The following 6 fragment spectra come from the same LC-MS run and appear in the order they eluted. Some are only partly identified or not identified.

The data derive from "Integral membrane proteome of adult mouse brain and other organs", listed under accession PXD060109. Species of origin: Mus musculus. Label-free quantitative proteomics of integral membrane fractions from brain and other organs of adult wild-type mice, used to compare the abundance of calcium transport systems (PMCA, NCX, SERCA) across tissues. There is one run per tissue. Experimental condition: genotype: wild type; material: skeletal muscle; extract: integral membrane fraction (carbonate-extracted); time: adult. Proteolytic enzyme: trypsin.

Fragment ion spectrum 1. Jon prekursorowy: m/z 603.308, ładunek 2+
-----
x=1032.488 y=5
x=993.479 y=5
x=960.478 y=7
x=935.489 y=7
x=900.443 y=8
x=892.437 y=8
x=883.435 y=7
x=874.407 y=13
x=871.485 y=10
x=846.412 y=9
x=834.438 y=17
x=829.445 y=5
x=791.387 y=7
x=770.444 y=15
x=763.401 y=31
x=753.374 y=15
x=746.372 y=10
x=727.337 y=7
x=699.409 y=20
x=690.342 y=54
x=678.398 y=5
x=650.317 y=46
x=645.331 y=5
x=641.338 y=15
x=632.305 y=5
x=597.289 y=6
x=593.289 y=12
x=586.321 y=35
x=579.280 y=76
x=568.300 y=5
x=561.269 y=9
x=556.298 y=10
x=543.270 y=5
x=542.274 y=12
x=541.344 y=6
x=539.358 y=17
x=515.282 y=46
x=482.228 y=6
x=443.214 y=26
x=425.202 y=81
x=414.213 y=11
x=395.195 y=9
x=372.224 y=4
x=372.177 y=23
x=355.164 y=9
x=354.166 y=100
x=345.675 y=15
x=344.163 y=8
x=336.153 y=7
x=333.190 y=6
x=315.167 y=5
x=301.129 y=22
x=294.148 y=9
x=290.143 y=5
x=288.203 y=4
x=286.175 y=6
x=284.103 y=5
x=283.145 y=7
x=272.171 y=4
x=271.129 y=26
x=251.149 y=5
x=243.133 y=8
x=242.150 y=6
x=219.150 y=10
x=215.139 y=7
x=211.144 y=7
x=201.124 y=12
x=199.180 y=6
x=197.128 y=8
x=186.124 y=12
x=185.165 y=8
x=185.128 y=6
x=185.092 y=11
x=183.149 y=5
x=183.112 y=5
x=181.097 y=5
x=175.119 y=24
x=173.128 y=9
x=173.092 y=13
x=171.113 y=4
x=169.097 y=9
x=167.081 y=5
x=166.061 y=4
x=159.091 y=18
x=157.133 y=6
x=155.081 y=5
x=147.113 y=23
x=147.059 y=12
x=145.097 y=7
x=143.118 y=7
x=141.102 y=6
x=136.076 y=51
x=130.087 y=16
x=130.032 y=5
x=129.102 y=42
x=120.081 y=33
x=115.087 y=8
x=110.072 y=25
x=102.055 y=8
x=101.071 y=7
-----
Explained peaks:
- imm. E, 102.055
- y1-H2O, 129.102
- y1-NH3, 130.087
- y1, 147.113
- a2, 243.133
- b2, 271.129
- internal-ITA, 286.175
- y5^2, 290.143
- y2, 294.148
- b3-H2O, 354.166
- b3, 372.177
- y3, 395.195
- b4-H2O, 425.202
- b4, 443.214
- y4, 482.228
- y5-CH4SO, 515.282
- b5, 556.298
- y5-H2O, 561.269
- y5, 579.280
- y6-CH4SO, 586.321
- y6-H2O, 632.305
- y6, 650.317
- y7-NH3, 746.372
- y7, 763.401
- y8-CH4SO, 770.444
- y8, 834.438
- y9-CH4SO, 871.485
- y9, 935.489
Proposed peptide: [Formyl]-EITALAPSTM[Oxidation]K, probability 0.90
Modifications: formylation on the N-terminus and oxidation on M10 | Elemental formula: C51H88N12O19S | Explained intensity: 49%

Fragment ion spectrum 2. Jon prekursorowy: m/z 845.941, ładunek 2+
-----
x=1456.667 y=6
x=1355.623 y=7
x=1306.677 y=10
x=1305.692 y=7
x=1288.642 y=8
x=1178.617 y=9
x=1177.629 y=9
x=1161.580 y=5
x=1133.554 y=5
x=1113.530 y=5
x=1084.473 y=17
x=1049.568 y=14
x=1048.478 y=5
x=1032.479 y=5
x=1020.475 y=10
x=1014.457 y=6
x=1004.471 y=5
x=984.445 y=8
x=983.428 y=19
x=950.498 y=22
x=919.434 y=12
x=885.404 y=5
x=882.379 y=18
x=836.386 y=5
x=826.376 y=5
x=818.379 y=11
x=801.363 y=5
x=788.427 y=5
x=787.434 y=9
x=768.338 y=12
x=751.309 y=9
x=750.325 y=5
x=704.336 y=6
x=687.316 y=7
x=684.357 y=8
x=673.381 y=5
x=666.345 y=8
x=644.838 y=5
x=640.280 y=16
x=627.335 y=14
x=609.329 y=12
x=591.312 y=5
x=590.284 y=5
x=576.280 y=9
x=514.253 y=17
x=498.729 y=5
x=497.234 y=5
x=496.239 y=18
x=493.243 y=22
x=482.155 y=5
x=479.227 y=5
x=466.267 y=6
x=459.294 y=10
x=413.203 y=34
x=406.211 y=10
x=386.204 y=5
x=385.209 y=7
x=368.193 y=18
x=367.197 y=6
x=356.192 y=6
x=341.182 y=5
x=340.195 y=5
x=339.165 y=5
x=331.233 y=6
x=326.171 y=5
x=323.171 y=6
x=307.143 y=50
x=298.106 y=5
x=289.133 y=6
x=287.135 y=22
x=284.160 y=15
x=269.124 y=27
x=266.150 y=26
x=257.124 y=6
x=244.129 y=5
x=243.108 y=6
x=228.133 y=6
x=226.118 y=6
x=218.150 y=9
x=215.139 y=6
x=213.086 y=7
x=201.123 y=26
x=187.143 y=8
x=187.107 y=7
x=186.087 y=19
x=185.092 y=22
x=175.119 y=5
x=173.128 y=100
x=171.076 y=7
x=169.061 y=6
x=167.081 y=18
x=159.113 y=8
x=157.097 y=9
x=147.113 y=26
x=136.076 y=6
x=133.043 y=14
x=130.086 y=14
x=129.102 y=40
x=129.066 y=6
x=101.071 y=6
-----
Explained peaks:
- imm. Q, 101.071
- y1-H2O, 129.102
- y1-NH3, 130.086
- imm. Y, 136.076
- y1, 147.113
- b2-NH3, 169.061
- b2, 186.087
- y2-NH3, 201.123
- y2, 218.150
- internal-VGA, 228.133
- b3-H2O, 269.124
- b3, 287.135
- y3, 331.233
- internal-VQQ, 356.192
- b4-H2O, 368.193
- y8-H2O^2, 385.209
- b4, 386.204
- y5, 459.294
- b5-NH3, 497.234
- b5, 514.253
- y12-NH3^2, 644.838
- y7, 673.381
- y8, 787.434
- y9, 950.498
- y10, 1049.568
- y11, 1177.629
- y12-NH3, 1288.642
- y12, 1305.692
Proposed peptide: GQTVQQVYNS[Formyl]VGALAK, probability 0.85; or other, probability 0.15
Modifications: formylation on S10 | Elemental formula: C73H119N21O25 | Explained intensity: 32%

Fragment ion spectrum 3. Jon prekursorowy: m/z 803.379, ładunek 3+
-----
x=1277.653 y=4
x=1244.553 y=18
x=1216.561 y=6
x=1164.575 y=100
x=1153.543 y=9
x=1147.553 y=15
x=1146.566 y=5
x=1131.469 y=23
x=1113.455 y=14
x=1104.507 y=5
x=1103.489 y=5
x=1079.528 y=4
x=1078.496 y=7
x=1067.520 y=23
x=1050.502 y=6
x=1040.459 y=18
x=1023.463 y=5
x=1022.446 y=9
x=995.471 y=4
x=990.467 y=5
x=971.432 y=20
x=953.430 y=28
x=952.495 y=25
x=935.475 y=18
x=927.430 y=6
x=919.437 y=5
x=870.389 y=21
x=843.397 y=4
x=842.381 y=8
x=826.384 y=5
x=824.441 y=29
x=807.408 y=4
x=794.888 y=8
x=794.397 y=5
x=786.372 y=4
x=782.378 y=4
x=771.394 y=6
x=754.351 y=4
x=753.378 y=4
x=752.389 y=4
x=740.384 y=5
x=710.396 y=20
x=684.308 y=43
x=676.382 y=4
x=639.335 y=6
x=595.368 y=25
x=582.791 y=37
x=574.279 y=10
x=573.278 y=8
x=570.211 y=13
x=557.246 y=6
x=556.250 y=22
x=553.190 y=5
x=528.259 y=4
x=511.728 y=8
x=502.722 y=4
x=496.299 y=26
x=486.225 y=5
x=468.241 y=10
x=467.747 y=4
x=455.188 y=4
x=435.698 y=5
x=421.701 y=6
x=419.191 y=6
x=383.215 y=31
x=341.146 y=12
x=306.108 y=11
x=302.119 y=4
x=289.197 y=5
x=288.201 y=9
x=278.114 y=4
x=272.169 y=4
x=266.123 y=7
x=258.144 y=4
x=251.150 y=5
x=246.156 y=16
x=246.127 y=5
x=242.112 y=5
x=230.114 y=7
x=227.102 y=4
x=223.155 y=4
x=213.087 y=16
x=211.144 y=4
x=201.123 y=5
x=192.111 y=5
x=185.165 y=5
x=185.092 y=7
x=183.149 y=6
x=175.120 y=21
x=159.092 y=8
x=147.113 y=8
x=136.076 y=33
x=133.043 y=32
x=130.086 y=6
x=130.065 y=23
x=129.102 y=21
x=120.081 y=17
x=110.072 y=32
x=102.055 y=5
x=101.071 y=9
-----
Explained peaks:
- imm. Q, 101.071
- imm. H, 110.072
- imm. C(cam), 133.043
- imm. Y, 136.076
- imm. W, 159.092
- y1, 175.120
- internal-LP-CO, 183.149
- internal-PD-CO, 185.092
- y3^2, 192.111
- internal-LP, 211.144
- internal-PD, 213.087
- internal-LH-CO, 223.155
- y2, 246.156
- internal-LH, 251.150
- internal-HQ, 266.123
- a2, 278.114
- b2, 306.108
- internal-PDQ, 341.146
- y3, 383.215
- b3, 419.191
- b6^2, 435.698
- internal-PDQN, 455.188
- y8-H2O^2, 467.747
- y8-NH3^2, 468.241
- b7^2, 486.225
- y4, 496.299
- a4, 528.259
- b4, 556.250
- internal-PDQND, 570.211
- y10-NH3^2, 574.279
- y10^2, 582.791
- y5, 595.368
- y11^2, 639.335
- b5, 684.308
- y6, 710.396
- y7-NH3, 807.408
- y7, 824.441
- b6, 870.389
- y8-NH3, 935.475
- y8, 952.495
- b7-H2O, 953.430
- b7, 971.432
- y16^2, 995.471
- y9-NH3, 1050.502
- y9, 1067.520
- b8-H2O, 1113.455
- b8, 1131.469
- y10-H2O, 1146.566
- y10-NH3, 1147.553
- y10, 1164.575
- a9, 1216.561
- b9, 1244.553
- y11, 1277.653
Proposed peptide: [Formyl]-NYLHQWTC[Carbamidomethyl]LPDQNDVIHAR, probability 0.90
Modifications: formylation on the N-terminus and carbamidomethylation on C8 | Elemental formula: C105H154N32O32S | Explained intensity: 73% | Protein match: Nebulin (Neb, A0A571BF58)

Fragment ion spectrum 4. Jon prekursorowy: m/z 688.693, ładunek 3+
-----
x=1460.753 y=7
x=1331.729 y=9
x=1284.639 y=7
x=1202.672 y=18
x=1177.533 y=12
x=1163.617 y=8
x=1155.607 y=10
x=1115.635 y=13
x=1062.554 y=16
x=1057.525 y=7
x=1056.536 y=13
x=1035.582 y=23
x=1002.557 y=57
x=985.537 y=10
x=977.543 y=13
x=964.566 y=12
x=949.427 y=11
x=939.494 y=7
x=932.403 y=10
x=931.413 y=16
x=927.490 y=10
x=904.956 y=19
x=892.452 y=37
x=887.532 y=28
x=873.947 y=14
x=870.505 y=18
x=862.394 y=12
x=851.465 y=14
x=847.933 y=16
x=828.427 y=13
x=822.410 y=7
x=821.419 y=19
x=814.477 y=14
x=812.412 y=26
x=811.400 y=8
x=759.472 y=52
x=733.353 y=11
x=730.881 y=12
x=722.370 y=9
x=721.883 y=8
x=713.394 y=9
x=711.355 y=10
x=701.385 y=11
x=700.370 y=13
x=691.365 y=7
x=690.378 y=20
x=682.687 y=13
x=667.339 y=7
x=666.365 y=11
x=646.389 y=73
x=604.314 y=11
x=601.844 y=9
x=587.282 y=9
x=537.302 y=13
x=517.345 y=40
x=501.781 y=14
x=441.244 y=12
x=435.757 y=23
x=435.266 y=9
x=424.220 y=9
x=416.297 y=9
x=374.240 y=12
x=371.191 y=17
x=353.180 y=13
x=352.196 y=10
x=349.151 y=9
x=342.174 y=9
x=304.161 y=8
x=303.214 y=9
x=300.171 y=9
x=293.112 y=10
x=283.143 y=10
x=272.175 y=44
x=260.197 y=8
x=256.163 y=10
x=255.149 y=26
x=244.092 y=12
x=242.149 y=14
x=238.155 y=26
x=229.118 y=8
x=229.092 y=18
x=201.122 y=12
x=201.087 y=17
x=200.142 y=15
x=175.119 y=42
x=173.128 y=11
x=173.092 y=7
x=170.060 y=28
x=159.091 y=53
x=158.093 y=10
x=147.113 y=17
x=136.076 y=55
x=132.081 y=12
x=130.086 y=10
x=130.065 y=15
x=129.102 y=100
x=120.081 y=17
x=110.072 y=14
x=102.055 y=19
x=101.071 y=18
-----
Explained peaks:
- imm. Q, 101.071
- imm. E, 102.055
- imm. Y, 136.076
- y1-NH3, 158.093
- internal-SL-CO, 173.128
- y1, 175.119
- y3-NH3^2, 200.142
- internal-SL, 201.122
- internal-LD, 229.118
- b2-H2O, 238.155
- internal-QL, 242.149
- internal-DQ, 244.092
- b2, 256.163
- internal-YE, 293.112
- y2, 303.214
- internal-NAY, 349.151
- b3-H2O, 352.196
- b3-NH3, 353.180
- internal-QLE, 371.191
- y3, 416.297
- b4-NH3, 424.220
- y7-H2O^2, 435.266
- y7-NH3^2, 435.757
- b4, 441.244
- y8^2, 501.781
- y4, 517.345
- b5-NH3, 587.282
- y10^2, 601.844
- b5, 604.314
- y5, 646.389
- y11^2, 666.365
- prec-H2O^3, 682.687
- y12-H2O^2, 721.883
- y12-NH3^2, 722.370
- y12^2, 730.881
- b6, 733.353
- y6, 759.472
- y13^2, 812.412
- y14^2, 847.933
- b7, 862.394
- y7-NH3, 870.505
- y7, 887.532
- y15^2, 904.956
- b8-H2O, 931.413
- b8-NH3, 932.403
- b8, 949.427
- y8-NH3, 985.537
- y8, 1002.557
- y9, 1115.635
- b10, 1177.533
- y10, 1202.672
- y11, 1331.729
- y12, 1460.753
Proposed peptide: [Formyl]-VKNAYEESLDQLETLKR, probability 0.85; or other, probability 0.15
Modifications: formylation on the N-terminus | Elemental formula: C89H146N24O32 | Explained intensity: 55% | Protein match: Myosin-4 (Myh4, Q5SX39) | Position in protein: 1488-1504

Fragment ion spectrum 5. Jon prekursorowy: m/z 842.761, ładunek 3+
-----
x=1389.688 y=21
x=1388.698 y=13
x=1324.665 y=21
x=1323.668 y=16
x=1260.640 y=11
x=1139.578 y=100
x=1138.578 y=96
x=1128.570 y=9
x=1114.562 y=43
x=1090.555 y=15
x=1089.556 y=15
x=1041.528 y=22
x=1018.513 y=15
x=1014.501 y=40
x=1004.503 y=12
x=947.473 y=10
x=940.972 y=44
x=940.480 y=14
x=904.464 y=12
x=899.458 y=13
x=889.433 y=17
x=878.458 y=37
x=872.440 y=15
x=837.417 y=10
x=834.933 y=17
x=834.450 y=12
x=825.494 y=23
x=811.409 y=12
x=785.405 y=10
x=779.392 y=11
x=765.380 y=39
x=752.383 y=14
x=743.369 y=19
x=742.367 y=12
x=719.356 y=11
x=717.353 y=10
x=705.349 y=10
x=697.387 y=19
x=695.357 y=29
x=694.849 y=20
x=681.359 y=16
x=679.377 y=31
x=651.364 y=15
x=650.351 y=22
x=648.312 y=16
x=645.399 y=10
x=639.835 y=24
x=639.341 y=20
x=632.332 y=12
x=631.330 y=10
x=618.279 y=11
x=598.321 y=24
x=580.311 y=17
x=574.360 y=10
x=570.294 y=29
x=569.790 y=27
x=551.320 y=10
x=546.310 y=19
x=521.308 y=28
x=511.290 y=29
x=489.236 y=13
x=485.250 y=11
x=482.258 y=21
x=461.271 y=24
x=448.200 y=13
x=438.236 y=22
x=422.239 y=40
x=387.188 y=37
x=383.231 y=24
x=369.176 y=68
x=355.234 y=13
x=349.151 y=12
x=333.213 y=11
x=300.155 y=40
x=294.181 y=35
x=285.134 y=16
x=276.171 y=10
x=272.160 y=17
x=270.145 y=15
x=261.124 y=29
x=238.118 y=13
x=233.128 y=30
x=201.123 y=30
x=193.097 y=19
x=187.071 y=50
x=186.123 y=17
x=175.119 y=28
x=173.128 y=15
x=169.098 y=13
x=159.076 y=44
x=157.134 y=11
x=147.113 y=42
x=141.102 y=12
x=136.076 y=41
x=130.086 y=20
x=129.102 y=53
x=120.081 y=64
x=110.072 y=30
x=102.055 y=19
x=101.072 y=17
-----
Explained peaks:
- imm. Q, 101.072
- imm. E, 102.055
- imm. H, 110.072
- imm. F, 120.081
- y1-H2O, 129.102
- y1-NH3, 130.086
- imm. Y, 136.076
- y1, 147.113
- a2, 159.076
- internal-IS-CO, 173.128
- b2, 187.071
- internal-IS, 201.123
- internal-PY-CO, 233.128
- internal-PY, 261.124
- a3, 272.160
- y2-H2O, 276.171
- internal-FH, 285.134
- y2, 294.181
- b3, 300.155
- b4-H2O, 369.176
- b4, 387.188
- y4, 422.239
- internal-FHY, 448.200
- b5-H2O, 482.258
- internal-SIFH, 485.250
- internal-PYID, 489.236
- y5, 521.308
- y10^2, 569.790
- y10^2 iso1, 570.294
- internal-PYIDE, 618.279
- y6-H2O, 632.332
- y6, 650.351
- b12^2, 694.849
- b12^2 iso1, 695.357
- b13^2, 743.369
- y7, 765.380
- b15-H2O^2, 872.440
- y8, 878.458
- y16^2, 940.480
- b8, 947.473
- b9, 1018.513
- y9, 1041.528
- y10, 1138.578
- y10 iso1, 1139.578
- b11, 1260.640
- y12, 1323.668
- y12 iso1, 1324.665
- b12, 1388.698
Proposed peptide: DAISIFHYAK[Carbamidomethyl]GQPYIDEVGAFK, probability 0.85; or other, probability 0.15
Modifications: carbamidomethylation on K10 | Elemental formula: C118H172N28O34 | Explained intensity: 61% | Protein match: Myelin protein P0 (Mpz, P27573) | Position in protein: 75-96

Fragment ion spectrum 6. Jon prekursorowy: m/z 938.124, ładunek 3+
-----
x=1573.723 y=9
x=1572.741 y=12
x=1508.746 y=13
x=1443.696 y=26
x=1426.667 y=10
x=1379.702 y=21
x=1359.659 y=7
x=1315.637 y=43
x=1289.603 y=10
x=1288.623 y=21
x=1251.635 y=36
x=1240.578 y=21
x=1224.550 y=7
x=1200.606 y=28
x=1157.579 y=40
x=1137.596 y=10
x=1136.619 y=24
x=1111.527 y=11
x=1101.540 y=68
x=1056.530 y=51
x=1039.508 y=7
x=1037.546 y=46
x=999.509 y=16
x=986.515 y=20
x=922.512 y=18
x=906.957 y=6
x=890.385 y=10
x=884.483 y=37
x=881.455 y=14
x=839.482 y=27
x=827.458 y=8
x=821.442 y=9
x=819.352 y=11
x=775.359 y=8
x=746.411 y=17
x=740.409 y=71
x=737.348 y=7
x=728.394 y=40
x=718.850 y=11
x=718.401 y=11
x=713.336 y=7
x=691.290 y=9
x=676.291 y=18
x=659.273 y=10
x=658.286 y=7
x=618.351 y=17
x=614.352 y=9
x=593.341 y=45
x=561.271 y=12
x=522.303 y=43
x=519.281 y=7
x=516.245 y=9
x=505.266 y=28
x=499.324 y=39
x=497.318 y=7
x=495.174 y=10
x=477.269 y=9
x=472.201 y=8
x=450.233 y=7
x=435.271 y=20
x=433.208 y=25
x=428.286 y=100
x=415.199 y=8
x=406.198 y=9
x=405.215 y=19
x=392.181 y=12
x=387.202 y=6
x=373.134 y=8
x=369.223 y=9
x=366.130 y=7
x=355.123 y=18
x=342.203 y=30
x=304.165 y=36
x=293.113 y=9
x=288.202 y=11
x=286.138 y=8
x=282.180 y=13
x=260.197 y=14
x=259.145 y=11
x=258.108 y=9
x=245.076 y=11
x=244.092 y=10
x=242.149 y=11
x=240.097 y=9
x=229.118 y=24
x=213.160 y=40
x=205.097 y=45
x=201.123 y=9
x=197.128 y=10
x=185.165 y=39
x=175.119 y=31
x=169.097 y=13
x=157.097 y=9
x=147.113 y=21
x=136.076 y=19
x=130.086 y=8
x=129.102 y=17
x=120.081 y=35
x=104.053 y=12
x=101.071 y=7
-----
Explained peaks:
- imm. Q, 101.071
- imm. M, 104.053
- imm. F, 120.081
- y1-H2O, 129.102
- y1-NH3, 130.086
- imm. Y, 136.076
- y1, 147.113
- a2, 185.165
- b2, 213.160
- y2, 260.197
- internal-PAL, 282.180
- b3, 342.203
- internal-VEY, 392.181
- internal-YLQ, 405.215
- internal-EYL, 406.198
- y4, 428.286
- internal-ITAM[Oxidation], 433.208
- a4, 477.269
- y5, 499.324
- b4, 505.266
- y6, 614.352
- b5, 618.351
- y7, 728.394
- b6, 746.411
- y8, 827.458
- y9, 884.483
- y10, 999.509
- y11-NH3, 1039.508
- y11, 1056.530
- y12, 1157.579
Proposed peptide: IVEYLQSFNEITAM[Oxidation]TGDGVNDAPALK, probability 0.75; or other, probability 0.25